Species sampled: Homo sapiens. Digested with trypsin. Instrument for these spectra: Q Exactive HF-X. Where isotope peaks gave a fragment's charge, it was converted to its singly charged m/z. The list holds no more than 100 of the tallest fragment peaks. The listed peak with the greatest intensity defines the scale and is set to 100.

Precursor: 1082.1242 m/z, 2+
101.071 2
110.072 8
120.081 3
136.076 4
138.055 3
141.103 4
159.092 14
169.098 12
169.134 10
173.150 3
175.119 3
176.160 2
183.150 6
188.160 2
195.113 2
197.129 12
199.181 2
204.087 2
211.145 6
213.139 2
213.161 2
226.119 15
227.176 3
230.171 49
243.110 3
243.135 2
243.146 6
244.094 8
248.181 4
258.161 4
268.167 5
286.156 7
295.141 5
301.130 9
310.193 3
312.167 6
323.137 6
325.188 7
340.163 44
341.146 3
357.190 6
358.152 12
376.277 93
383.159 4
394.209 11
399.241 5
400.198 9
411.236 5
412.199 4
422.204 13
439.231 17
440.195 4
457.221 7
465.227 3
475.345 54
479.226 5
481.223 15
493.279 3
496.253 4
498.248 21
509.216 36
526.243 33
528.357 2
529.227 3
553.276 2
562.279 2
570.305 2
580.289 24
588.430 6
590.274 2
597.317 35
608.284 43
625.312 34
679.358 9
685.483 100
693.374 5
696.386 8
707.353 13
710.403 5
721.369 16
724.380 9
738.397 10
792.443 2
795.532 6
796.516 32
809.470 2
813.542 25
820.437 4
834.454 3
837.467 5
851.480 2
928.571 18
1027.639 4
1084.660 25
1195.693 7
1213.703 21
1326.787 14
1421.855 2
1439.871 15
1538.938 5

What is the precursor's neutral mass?
Neutral mass: 2162.234 Da; formula: (m/z − 1.00728) × 2.

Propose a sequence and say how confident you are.
VPAGNWVLIEGVDQPIVK[TMT6plex] (confidence 0.99)

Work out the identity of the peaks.
101.071 → immonium Q
141.103 → int PA-CO
159.092 → immonium W
169.098 → int PA
169.134 → a2
183.150 → int PI-CO
197.129 → b2
199.181 → int LI-CO
211.145 → int PI
213.161 → int VL
226.119 → int QP
227.176 → int LI
230.171 → intact tag
243.110 → int AGN
243.135 → int IE
244.094 → int DQ
258.161 → int WV-CO
268.167 → b3
286.156 → int WV
301.130 → int NW
325.188 → b4
340.163 → int PAGN
341.146 → int DQP
358.152 → int GNW
376.277 → y1
399.241 → int WVL
400.198 → int NWV
411.236 → a5
422.204 → b5-NH3
439.231 → b5
457.221 → int GNWV
475.345 → y2
526.243 → int PAGNW
588.430 → y3
597.317 → a6
608.284 → b6-NH3
625.312 → b6
685.483 → y4
696.386 → a7
707.353 → b7-NH3
724.380 → b7
796.516 → y5-NH3
809.470 → a8
813.542 → y5
820.437 → b8-NH3
837.467 → b8
928.571 → y6
1027.639 → y7
1084.660 → y8
1195.693 → y9-H2O
1213.703 → y9
1326.787 → y10
1421.855 → y11-H2O
1439.871 → y11
1538.938 → y12